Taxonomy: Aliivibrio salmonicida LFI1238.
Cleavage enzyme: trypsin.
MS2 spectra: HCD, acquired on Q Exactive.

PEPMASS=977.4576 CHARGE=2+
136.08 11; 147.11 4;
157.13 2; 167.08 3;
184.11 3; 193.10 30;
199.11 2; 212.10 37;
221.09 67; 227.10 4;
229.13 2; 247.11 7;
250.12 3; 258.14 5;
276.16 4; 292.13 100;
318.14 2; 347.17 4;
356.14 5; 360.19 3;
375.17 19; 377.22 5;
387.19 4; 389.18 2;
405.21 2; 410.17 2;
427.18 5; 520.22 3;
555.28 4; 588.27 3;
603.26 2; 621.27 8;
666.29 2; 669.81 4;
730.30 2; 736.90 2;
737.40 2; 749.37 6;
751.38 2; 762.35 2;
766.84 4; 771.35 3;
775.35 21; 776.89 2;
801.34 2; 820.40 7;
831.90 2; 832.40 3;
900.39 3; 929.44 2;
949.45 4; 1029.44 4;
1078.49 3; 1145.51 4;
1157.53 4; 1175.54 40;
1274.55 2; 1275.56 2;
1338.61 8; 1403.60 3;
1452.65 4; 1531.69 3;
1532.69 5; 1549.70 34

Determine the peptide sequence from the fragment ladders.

The 2+ precursor ion, m/z 977.4576, has neutral mass 1952.901 Da.

Starting from water plus a proton (19.018), the y series reads from the C-terminus:
y1 147.11: +128.09 = K
y2 276.16: +129.05 = E
y4 520.22: +244.06 = a mass that would fit D + E
y5 621.27: +101.05 = T
y6 749.37: +128.10 = K
y7 820.40: +71.03 = A
y8 949.45: +129.05 = E
y9 1078.49: +129.04 = E
y10 1175.54: +97.05 = P
y11 1338.61: +163.07 = Y
y12 1452.65: +114.04 = N
From the end of the y ladder to the whole peptide (MH+): 501.26 = a stretch that the mass alone does not identify

Stepping through the b ions from the N-terminus, beginning from a proton (1.007):
b2 221.09: +220.08 = a mass that would fit G + Y
b3 292.13: +71.04 = A
b4 405.21: +113.08 = L/I

The complement of y 1452.65 lies 97.06 from b 405.21: P

The steps fix (220.08 Da)ALPNYPEEAKT(244.06 Da)EK, where a mass stands for residues that they leave open. L stands for leucine or isoleucine, which have the same mass.

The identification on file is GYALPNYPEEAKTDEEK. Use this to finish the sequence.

220.08 = GY (calculated 220.085)
244.06 = DE (calculated 244.070)
The whole peptide comes to 1952.900 Da, against 1952.901 measured.

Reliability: near certain
What each peak is: y1 = 147.11 | y2 = 276.16 | y4 = 520.22 | y5 = 621.27 | y6 = 749.37 | y7 = 820.40 | y8 = 949.45 | y9 = 1078.49 | y10 = 1175.54 | y10(2+) = 588.27 | y11 = 1338.61 | y11(2+) = 669.81 | y12 = 1452.65 | y14(2+) = 831.90 | b2 = 221.09 | b3 = 292.13 | b4 = 405.21 | y2-18 = 258.14 | y3-18 = 387.19 | y5-18 = 603.26 | y10-18 = 1157.53 | b7-17 = 762.35 | b14-17 = 1532.69 | b14-17(2+) = 766.84 | a2 = 193.10 | a4 = 377.22 | internal-PN-28 = 184.11 | internal-PE-28 = 199.11 | internal-PN = 212.10 | internal-PE = 227.10 | internal-PEE = 356.14 | internal-PNY = 375.17 | internal-PEEA = 427.18 | internal-PEEAK = 555.28 | internal-PNYPEE = 730.30 | imm(Y) = 136.08 | y14(2+)+i = 832.40